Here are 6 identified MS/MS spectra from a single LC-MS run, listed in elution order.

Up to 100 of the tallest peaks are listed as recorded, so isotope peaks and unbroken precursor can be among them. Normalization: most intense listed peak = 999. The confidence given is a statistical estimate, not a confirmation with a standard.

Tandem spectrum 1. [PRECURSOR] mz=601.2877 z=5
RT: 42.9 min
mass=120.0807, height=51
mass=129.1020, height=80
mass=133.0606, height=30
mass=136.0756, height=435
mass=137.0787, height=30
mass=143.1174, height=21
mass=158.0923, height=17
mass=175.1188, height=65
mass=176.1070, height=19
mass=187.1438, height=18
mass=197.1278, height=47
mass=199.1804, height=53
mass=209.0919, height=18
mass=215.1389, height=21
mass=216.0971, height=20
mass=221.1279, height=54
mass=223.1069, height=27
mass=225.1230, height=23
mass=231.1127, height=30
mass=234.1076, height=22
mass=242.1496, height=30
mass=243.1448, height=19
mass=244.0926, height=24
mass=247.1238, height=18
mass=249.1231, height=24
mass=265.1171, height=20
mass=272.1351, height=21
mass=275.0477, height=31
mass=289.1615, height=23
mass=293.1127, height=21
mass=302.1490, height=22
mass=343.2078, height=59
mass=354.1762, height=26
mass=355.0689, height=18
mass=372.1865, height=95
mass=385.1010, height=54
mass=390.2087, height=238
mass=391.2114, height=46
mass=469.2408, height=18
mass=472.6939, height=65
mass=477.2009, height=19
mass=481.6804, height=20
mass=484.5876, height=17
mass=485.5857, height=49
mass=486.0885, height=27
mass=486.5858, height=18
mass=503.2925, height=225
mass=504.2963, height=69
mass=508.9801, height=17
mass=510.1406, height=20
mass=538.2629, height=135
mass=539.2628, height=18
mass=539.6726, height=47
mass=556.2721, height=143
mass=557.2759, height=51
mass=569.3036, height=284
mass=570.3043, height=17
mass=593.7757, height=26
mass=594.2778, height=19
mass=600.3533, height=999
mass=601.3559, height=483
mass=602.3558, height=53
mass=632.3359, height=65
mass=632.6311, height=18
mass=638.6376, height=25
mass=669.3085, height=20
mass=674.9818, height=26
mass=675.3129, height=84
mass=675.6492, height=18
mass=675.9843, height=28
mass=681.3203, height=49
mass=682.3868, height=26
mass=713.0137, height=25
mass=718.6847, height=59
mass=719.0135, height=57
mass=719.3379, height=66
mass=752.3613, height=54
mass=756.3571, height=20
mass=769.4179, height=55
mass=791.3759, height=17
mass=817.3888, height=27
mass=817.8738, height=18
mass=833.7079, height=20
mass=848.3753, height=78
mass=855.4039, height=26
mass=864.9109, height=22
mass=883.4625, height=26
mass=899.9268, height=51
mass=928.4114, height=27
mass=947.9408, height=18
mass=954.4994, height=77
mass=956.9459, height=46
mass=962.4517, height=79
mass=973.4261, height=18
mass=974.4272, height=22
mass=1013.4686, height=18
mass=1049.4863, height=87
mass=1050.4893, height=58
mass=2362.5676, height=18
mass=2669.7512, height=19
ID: KNEPSYELQNAHSGLFHSSNEELTNR at M+1
Confidence: 98%
Intensity explained: 45% | Bonds covered: 17 of 25
Peak annotations:
| m/z | ion |
|---|---|
| 175.12 | y1 +R |
| 289.16 | y2 +N |
| 390.21 | y3 +T |
| 503.29 | y4 +L |
| 632.34 | y5 +E |
| 962.45 | y8 +SNE |
| 1049.49 | y9 +S |
| 593.78 | y10++ +H |
| 752.36 | y13++ +GLF |
| 899.93 | y16++ +AHS |
| 956.95 | y17++ +N |
| 718.68 | y19+++ +LQ |
| 243.14 | b2 +KN |
| 372.19 | b3 +E |
| 469.24 | b4 +P |
| 556.27 | b5 +S |
| 719.34 | b6 +Y |
| 848.38 | b7 +E |
| 833.71 | b22+++ |
| 158.09 | y1-NH3 |
| 272.14 | y2-NH3 |
| 855.40 | y15-H2O++ |
| 947.94 | y17-H2O++ |
| 354.18 | b3-H2O |
| 538.26 | b5-H2O |
| 187.14 | internal LT-CO |
| 197.13 | internal LT-H2O |
| 215.14 | internal LT |
| 216.10 | internal TN |
| 242.15 | internal LQ |
| 244.09 | internal NE |
| 265.12 | internal YE-CO |
| 293.11 | internal YE |
| 477.20 | internal EPSY |
| 120.08 | imm F |
| 136.08 | imm Y |
| 137.08 | imm Y M+1 |
| 391.21 | y3 M+1 |
| 504.30 | y4 M+1 |
| 539.26 | b5-H2O M+1 |
| 557.28 | b5 M+1 |
| 594.28 | y10++ M+1 |
| 719.01 | y19+++ M+1 |
| 1050.49 | y9 M+1 |

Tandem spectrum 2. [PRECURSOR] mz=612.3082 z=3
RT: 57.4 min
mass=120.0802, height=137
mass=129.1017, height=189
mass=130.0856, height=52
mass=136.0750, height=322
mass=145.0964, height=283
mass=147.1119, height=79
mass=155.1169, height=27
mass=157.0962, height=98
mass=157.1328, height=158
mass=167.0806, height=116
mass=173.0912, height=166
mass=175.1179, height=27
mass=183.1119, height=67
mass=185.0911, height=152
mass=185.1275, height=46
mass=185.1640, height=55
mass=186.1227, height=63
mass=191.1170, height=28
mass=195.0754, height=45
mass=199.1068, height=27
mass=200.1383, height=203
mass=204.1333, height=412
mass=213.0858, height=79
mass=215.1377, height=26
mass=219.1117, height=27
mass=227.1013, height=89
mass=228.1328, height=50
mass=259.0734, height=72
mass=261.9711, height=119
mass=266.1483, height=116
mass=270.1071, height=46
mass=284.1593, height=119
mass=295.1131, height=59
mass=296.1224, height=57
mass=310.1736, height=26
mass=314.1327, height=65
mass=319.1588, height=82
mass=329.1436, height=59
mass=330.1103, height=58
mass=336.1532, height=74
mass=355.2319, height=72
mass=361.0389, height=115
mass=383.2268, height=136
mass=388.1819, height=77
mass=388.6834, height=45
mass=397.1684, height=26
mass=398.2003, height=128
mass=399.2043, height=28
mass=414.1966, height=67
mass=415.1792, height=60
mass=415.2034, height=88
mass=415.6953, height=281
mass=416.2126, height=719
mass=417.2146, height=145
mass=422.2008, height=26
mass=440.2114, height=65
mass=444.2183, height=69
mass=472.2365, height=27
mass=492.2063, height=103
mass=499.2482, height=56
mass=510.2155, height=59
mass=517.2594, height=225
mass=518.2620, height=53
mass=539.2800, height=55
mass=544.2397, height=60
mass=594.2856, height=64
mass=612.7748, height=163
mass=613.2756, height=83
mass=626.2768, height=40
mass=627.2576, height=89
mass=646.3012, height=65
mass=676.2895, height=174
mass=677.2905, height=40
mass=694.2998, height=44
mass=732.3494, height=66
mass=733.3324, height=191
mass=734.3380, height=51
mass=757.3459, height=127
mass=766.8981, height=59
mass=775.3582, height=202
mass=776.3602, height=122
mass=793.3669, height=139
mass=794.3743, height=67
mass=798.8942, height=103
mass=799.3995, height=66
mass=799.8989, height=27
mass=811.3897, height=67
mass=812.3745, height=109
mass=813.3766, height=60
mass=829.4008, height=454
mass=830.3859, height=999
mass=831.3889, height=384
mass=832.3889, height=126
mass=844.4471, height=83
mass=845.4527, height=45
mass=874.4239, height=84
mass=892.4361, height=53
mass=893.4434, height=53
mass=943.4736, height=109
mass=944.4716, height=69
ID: TAYSSPSVVLPSQ(deam)TPDGK
Confidence: 99%
Intensity explained: 69% | Bonds covered: 14 of 17
Peak annotations:
| m/z | ion |
|---|---|
| 147.11 | y1 +K |
| 204.13 | y2 +G |
| 319.16 | y3 +D |
| 416.21 | y4 +P |
| 517.26 | y5 +T |
| 646.30 | y6 +Q(deam) |
| 733.33 | y7 +S |
| 830.39 | y8 +P |
| 415.70 | y8++ |
| 943.47 | y9 +L |
| 472.24 | y9++ |
| 173.09 | b2 +TA |
| 336.15 | b3 +Y |
| 510.22 | b5 +SS |
| 694.30 | b7 +PS |
| 793.37 | b8 +V |
| 892.44 | b9 +V |
| 129.10 | y1-H2O |
| 130.09 | y1-NH3 |
| 186.12 | y2-H2O |
| 398.20 | y4-H2O |
| 499.25 | y5-H2O |
| 812.37 | y8-H2O |
| 492.21 | b5-H2O |
| 676.29 | b7-H2O |
| 775.36 | b8-H2O |
| 874.42 | b9-H2O |
| 145.10 | a2 |
| 157.10 | internal SP-CO |
| 167.08 | internal SP-H2O |
| 185.09 | internal SP |
| 199.11 | internal TP |
| 213.09 | internal PD |
| 266.15 | internal PSV-H2O |
| 270.11 | internal PDG |
| 284.16 | internal PSV |
| 296.12 | internal PSQ(deam)-H2O |
| 314.13 | internal PSQ(deam) |
| 383.23 | internal PSVV |
| 415.18 | internal PSQ(deam)T |
| 627.26 | internal PSQ(deam)TPD |
| 136.08 | imm Y |
| 399.20 | y4-H2O M+1 |
| 417.21 | y4 M+1 |
| 518.26 | y5 M+1 |
| 677.29 | b7-H2O M+1 |
| 734.34 | y7 M+1 |
| 776.36 | b8-H2O M+1 |
| 794.37 | b8 M+1 |
| 813.38 | y8-H2O M+1 |
| 831.39 | y8 M+1 |
| 832.39 | y8 M+2 |
| 893.44 | b9 M+1 |
| 944.47 | y9 M+1 |

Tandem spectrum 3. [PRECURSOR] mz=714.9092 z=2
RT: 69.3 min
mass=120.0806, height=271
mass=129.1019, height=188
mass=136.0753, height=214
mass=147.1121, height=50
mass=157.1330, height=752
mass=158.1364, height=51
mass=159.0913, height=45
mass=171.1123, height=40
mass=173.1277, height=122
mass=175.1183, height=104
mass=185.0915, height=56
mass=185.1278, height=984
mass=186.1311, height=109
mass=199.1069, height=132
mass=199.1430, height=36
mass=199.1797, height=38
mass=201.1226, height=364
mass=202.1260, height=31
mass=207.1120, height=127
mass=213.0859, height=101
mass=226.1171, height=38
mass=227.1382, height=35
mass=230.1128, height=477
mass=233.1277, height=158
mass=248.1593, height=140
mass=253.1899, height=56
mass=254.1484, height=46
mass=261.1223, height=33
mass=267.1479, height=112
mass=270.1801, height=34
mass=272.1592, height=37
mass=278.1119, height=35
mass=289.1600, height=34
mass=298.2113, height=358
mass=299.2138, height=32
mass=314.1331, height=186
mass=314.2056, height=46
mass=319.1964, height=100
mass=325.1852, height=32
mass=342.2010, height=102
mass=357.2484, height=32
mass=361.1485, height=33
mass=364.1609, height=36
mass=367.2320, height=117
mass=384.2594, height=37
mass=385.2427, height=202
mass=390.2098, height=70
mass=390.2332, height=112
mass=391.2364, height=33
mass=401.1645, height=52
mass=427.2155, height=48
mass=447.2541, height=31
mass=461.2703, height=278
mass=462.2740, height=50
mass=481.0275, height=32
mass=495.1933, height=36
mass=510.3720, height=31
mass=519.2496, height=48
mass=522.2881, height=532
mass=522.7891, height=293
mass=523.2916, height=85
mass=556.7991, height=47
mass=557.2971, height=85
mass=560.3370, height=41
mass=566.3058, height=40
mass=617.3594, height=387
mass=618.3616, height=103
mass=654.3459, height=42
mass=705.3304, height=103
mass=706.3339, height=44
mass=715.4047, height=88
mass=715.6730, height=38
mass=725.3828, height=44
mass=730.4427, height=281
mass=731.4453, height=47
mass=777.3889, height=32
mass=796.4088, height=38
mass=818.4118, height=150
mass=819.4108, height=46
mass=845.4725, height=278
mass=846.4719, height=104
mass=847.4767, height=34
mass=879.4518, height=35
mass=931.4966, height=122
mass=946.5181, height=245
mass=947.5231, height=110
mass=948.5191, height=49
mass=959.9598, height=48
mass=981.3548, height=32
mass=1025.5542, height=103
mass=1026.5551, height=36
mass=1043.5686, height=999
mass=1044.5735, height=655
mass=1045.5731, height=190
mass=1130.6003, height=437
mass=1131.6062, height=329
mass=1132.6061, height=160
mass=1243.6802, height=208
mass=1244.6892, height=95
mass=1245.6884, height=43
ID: ALLSPTDLGVAAATK at M+1
Confidence: 99%
Intensity explained: 76% | Bonds covered: 13 of 14
Peak annotations:
| m/z | ion |
|---|---|
| 147.11 | y1 +K |
| 248.16 | y2 +T |
| 319.20 | y3 +A |
| 390.23 | y4 +A |
| 461.27 | y5 +A |
| 560.34 | y6 +V |
| 617.36 | y7 +G |
| 730.44 | y8 +L |
| 845.47 | y9 +D |
| 946.52 | y10 +T |
| 1043.57 | y11 +P |
| 522.29 | y11++ |
| 1130.60 | y12 +S |
| 1243.68 | y13 +L |
| 185.13 | b2 +AL |
| 298.21 | b3 +L |
| 385.24 | b4 +S |
| 129.10 | y1-H2O |
| 1025.55 | y11-H2O |
| 556.80 | y12-H2O++ |
| 367.23 | b4-H2O |
| 157.13 | a2 |
| 357.25 | a4 |
| 171.11 | internal LG |
| 173.13 | internal LS-CO |
| 185.09 | internal SP |
| 199.11 | internal PT |
| 201.12 | internal LS |
| 270.18 | internal LGV |
| 314.13 | internal PTD |
| 314.21 | internal LLS |
| 401.16 | internal SPTD |
| 427.22 | internal PTDL |
| 158.14 | a2 M+1 |
| 186.13 | b2 M+1 |
| 202.13 | internal LS M+1 |
| 299.21 | b3 M+1 |
| 391.24 | y4 M+1 |
| 462.27 | y5 M+1 |
| 522.79 | y11++ M+1 |
| 523.29 | y11++ M+2 |
| 557.30 | y12-H2O++ M+1 |
| 618.36 | y7 M+1 |
| 731.45 | y8 M+1 |
| 846.47 | y9 M+1 |
| 847.48 | y9 M+2 |
| 947.52 | y10 M+1 |
| 948.52 | y10 M+2 |
| 1026.56 | y11-H2O M+1 |
| 1044.57 | y11 M+1 |
| 1045.57 | y11 M+2 |
| 1131.61 | y12 M+1 |
| 1132.61 | y12 M+2 |
| 1244.69 | y13 M+1 |
| 1245.69 | y13 M+2 |

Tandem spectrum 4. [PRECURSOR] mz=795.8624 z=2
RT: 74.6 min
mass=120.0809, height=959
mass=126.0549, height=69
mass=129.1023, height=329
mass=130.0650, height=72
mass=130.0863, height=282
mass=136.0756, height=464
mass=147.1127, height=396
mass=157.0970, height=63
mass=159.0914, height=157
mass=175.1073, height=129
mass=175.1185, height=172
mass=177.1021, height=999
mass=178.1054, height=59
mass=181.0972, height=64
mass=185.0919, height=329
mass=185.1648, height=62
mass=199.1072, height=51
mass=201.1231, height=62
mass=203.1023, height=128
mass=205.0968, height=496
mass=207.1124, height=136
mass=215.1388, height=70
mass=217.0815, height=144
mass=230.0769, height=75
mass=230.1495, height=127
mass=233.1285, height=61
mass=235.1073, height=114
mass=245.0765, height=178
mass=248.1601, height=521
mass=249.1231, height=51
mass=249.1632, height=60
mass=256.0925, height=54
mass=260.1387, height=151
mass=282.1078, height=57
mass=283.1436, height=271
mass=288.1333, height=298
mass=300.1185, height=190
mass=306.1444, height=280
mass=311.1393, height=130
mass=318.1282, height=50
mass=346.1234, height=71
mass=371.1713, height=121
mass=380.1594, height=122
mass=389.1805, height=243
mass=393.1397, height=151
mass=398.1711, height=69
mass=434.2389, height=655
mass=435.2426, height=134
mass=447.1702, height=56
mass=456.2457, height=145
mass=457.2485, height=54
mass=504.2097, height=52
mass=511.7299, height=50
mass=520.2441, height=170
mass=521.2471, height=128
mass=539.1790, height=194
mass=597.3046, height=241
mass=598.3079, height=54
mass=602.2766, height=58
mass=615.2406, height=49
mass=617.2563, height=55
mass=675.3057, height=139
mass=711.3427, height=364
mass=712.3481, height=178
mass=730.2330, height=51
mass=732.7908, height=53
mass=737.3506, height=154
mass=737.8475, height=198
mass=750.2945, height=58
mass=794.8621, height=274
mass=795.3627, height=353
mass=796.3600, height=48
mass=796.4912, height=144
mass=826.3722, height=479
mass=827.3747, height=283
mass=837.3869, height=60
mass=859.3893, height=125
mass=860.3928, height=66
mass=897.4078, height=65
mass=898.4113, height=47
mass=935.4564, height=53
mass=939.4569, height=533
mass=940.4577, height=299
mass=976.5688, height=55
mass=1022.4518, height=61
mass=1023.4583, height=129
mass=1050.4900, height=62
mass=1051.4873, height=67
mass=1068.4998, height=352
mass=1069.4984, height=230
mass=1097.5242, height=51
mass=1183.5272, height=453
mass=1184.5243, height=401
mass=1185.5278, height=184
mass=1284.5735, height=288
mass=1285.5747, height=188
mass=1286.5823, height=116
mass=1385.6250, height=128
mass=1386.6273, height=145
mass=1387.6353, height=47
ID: GFTTDELDNYWTK at M+1
Confidence: 99%
Intensity explained: 74% | Bonds covered: 11 of 12
Peak annotations:
| m/z | ion |
|---|---|
| 147.11 | y1 +K |
| 248.16 | y2 +T |
| 434.24 | y3 +W |
| 597.30 | y4 +Y |
| 711.34 | y5 +N |
| 826.37 | y6 +D |
| 939.46 | y7 +L |
| 1068.50 | y8 +E |
| 1183.53 | y9 +D |
| 1284.57 | y10 +T |
| 1385.63 | y11 +T |
| 205.10 | b2 +GF |
| 306.14 | b3 +T |
| 129.10 | y1-H2O |
| 130.09 | y1-NH3 |
| 230.15 | y2-H2O |
| 1050.49 | y8-H2O |
| 288.13 | b3-H2O |
| 389.18 | b4-H2O |
| 504.21 | b5-H2O |
| 177.10 | a2 |
| 795.36 | p++ |
| 175.11 | internal TT-CO |
| 185.09 | internal TT-H2O |
| 203.10 | internal TT |
| 217.08 | internal TD |
| 230.08 | internal DN |
| 245.08 | internal DE |
| 249.12 | internal FT |
| 300.12 | internal TTD-H2O |
| 318.13 | internal TTD |
| 346.12 | internal TDE |
| 393.14 | internal DNY |
| 447.17 | internal TTDE |
| 120.08 | imm F |
| 136.08 | imm Y |
| 159.09 | imm W |
| 178.11 | a2 M+1 |
| 249.16 | y2 M+1 |
| 435.24 | y3 M+1 |
| 598.31 | y4 M+1 |
| 712.35 | y5 M+1 |
| 827.37 | y6 M+1 |
| 940.46 | y7 M+1 |
| 1051.49 | y8-H2O M+1 |
| 1069.50 | y8 M+1 |
| 1184.52 | y9 M+1 |
| 1185.53 | y9 M+2 |
| 1285.57 | y10 M+1 |
| 1286.58 | y10 M+2 |
| 1386.63 | y11 M+1 |
| 1387.64 | y11 M+2 |

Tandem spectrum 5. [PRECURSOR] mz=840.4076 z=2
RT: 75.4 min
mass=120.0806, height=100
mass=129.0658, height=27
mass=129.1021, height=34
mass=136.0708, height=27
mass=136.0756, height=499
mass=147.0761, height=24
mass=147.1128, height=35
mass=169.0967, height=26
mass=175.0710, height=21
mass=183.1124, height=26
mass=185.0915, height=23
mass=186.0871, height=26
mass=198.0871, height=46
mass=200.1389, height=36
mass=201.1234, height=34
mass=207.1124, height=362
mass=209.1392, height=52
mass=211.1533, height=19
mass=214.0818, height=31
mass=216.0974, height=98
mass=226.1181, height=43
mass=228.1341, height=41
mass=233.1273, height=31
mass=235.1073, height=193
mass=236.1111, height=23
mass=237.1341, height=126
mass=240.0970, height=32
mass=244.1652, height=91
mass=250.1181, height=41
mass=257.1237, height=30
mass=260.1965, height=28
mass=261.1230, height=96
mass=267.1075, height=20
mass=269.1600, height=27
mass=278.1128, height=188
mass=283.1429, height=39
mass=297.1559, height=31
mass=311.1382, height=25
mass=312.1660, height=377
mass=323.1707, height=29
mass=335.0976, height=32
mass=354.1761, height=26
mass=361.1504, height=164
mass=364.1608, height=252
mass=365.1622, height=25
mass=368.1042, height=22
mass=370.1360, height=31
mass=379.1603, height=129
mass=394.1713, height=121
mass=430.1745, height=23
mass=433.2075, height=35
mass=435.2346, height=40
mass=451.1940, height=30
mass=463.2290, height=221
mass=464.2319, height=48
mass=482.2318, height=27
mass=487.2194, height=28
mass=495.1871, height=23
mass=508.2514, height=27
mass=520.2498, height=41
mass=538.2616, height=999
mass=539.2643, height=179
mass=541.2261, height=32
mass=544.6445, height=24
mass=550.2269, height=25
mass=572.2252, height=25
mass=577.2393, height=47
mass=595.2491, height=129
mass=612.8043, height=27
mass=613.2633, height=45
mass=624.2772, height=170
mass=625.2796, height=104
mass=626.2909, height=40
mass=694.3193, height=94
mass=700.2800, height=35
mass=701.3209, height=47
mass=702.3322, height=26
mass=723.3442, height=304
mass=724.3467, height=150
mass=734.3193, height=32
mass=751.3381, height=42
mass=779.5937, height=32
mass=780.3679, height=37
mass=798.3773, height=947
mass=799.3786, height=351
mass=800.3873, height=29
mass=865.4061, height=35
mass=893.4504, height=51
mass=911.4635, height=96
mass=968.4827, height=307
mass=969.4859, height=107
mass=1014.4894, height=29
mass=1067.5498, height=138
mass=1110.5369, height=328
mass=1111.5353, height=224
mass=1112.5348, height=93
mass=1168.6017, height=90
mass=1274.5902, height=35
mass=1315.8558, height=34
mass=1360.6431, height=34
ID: SFYNTVGIPYPEHVG
Confidence: 99%
Intensity explained: 78% | Bonds covered: 9 of 14
Peak annotations:
| m/z | ion |
|---|---|
| 312.17 | y3 +HVG |
| 538.26 | y5 +PE |
| 701.32 | y6 +Y |
| 798.38 | y7 +P |
| 911.46 | y8 +I |
| 968.48 | y9 +G |
| 1067.55 | y10 +V |
| 1168.60 | y11 +T |
| 235.11 | b2 +SF |
| 613.26 | b5 +YNT |
| 520.25 | y5-H2O |
| 780.37 | y7-H2O |
| 893.45 | y8-H2O |
| 495.19 | b4-NH3 |
| 595.25 | b5-H2O |
| 694.32 | b6-H2O |
| 751.34 | b7-H2O |
| 865.41 | b8-NH3 |
| 207.11 | a2 |
| 183.11 | internal TV-H2O |
| 198.09 | internal NT-H2O |
| 201.12 | internal TV |
| 209.14 | internal HV-CO |
| 216.10 | internal NT |
| 233.13 | internal PY-CO |
| 237.13 | internal HV |
| 250.12 | internal YN-CO |
| 261.12 | internal PY |
| 267.11 | internal EH |
| 278.11 | internal YN |
| 283.14 | internal FY-CO |
| 311.14 | internal FY |
| 361.15 | internal YNT-H2O |
| 364.16 | internal PEH |
| 379.16 | internal YNT |
| 463.23 | internal PEHV |
| 487.22 | internal PYPE |
| 624.28 | internal PYPEH |
| 723.34 | internal PYPEHV |
| 120.08 | imm F |
| 136.08 | imm Y |
| 236.11 | b2 M+1 |
| 365.16 | internal PEH M+1 |
| 464.23 | internal PEHV M+1 |
| 539.26 | y5 M+1 |
| 625.28 | internal PYPEH M+1 |
| 724.35 | internal PYPEHV M+1 |
| 799.38 | y7 M+1 |
| 800.39 | y7 M+2 |
| 969.49 | y9 M+1 |

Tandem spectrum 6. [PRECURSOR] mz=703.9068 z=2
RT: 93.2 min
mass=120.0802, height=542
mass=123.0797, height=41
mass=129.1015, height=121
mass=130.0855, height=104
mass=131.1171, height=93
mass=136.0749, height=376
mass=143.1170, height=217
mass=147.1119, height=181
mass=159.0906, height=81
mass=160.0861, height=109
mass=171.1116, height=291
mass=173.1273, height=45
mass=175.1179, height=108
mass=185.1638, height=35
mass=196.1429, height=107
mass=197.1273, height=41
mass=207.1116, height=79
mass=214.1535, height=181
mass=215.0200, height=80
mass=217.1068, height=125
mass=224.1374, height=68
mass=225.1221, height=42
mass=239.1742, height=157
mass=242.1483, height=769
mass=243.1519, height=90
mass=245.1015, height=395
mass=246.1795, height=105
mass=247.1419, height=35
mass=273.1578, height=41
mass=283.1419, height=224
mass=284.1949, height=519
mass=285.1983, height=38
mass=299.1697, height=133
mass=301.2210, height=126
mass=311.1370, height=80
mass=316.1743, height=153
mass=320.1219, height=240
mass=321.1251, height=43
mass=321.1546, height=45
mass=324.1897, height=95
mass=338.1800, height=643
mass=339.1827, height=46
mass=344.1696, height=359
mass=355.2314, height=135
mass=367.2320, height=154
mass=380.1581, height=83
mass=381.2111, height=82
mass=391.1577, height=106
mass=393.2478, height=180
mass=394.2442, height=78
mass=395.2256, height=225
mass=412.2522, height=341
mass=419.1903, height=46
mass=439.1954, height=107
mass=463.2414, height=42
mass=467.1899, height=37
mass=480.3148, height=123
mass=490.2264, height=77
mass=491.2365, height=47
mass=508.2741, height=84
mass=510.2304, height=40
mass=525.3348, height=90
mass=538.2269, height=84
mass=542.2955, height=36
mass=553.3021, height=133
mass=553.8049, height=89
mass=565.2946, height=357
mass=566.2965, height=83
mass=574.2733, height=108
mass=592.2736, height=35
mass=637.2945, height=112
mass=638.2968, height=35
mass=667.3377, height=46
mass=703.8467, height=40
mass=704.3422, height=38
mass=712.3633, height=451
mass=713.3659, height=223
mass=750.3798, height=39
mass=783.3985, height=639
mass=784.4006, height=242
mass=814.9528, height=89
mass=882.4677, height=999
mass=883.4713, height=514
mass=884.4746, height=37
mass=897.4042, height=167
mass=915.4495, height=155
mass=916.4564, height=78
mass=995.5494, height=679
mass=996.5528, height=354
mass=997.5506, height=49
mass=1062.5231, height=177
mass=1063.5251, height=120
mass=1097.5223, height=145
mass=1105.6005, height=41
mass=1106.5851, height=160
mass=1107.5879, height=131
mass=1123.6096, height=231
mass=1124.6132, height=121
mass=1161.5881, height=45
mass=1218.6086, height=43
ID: GLIQIVAFGDFVK
Confidence: 99%
Intensity explained: 62% | Bonds covered: 11 of 12
Peak annotations:
| m/z | ion |
|---|---|
| 147.11 | y1 +K |
| 246.18 | y2 +V |
| 393.25 | y3 +F |
| 508.27 | y4 +D |
| 565.29 | y5 +G |
| 712.36 | y6 +F |
| 783.40 | y7 +A |
| 882.47 | y8 +V |
| 995.55 | y9 +I |
| 1123.61 | y10 +Q |
| 171.11 | b2 +GL |
| 284.19 | b3 +I |
| 412.25 | b4 +Q |
| 525.33 | b5 +I |
| 129.10 | y1-H2O |
| 130.09 | y1-NH3 |
| 1105.60 | y10-H2O |
| 1106.59 | y10-NH3 |
| 553.30 | y10-H2O++ |
| 394.24 | b4-H2O |
| 395.23 | b4-NH3 |
| 143.12 | a2 |
| 214.15 | internal IQ-CO |
| 242.15 | internal IQ |
| 247.14 | internal FV |
| 320.12 | internal FGD |
| 355.23 | internal LIQ |
| 391.16 | internal AFGD |
| 419.19 | internal GDFV |
| 467.19 | internal FGDF |
| 120.08 | imm F |
| 243.15 | internal IQ M+1 |
| 285.20 | b3 M+1 |
| 321.13 | internal FGD M+1 |
| 553.80 | y10-H2O++ M+1 |
| 566.30 | y5 M+1 |
| 713.37 | y6 M+1 |
| 784.40 | y7 M+1 |
| 883.47 | y8 M+1 |
| 884.47 | y8 M+2 |
| 996.55 | y9 M+1 |
| 997.55 | y9 M+2 |
| 1107.59 | y10-NH3 M+1 |
| 1124.61 | y10 M+1 |

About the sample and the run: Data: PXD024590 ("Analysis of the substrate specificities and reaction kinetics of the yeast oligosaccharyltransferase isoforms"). organism=Saccharomyces cerevisiae. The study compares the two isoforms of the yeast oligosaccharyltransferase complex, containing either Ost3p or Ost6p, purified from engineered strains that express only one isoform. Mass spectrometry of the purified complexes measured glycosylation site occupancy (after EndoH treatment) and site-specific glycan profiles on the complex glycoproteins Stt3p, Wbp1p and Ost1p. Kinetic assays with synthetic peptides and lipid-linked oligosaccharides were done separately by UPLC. Sample conditions: strain: BY4742 derivative; material: purified oligosaccharyltransferase complex; genotype: OST3 complex only (ost6 deletion, OST3 overexpression, OST4-1D4 tag); extract: tryptic peptides, EndoH deglycosylated. Proteolysis was carried out with trypsin. Spectra from Q Exactive, fragmentation method HCD.